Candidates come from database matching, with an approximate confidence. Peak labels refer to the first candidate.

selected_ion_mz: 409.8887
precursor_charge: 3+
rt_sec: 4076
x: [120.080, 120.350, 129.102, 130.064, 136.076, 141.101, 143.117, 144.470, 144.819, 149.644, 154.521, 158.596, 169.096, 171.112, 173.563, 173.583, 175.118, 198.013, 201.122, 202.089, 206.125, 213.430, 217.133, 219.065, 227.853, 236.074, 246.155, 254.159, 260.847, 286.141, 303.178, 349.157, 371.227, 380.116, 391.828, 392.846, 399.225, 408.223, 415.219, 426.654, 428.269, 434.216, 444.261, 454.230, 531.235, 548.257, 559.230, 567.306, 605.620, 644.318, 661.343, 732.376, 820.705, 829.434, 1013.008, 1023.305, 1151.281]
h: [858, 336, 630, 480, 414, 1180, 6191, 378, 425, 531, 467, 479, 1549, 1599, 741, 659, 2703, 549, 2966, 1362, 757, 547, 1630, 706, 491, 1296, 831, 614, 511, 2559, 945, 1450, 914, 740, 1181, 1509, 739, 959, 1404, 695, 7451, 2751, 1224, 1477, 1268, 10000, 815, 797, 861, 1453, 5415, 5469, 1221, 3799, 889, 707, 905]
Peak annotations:
mz,ion
175.118,y1
303.178,y2
434.216,y3
548.257,y4
661.343,y5
732.376,y6
829.434,y7
415.219,y7²⁺
171.112,b2
286.141,b3
399.225,b4
567.306,b6
531.235,y4-NH3
644.318,y5-NH3
143.117,a2
371.227,a4
141.101,int PA-CO
169.096,int PA
Proposed sequence: GLDLPALNMQR
Estimated confidence: confident
Monoisotopic mass: 1226.6441 Da
Backbone bonds with an ion: 9 of 10
Protein match: Myeloperoxidase (MPO, P05164)
Protein's organism: Homo sapiens
Measured neutral mass: 1226.644 Da
Cleavage: one end was not made by the enzyme
Residues the ladder does not order: G1-L2

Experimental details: Source organism: Homo sapiens. Sample conditions: material: kidney matrix stone; clinical group: nephrolithiasis; extract: guanidine HCl/EDTA protein extract, tryptic digest. Proteolysis was carried out with trypsin. The mass spectrometer was Orbitrap Fusion.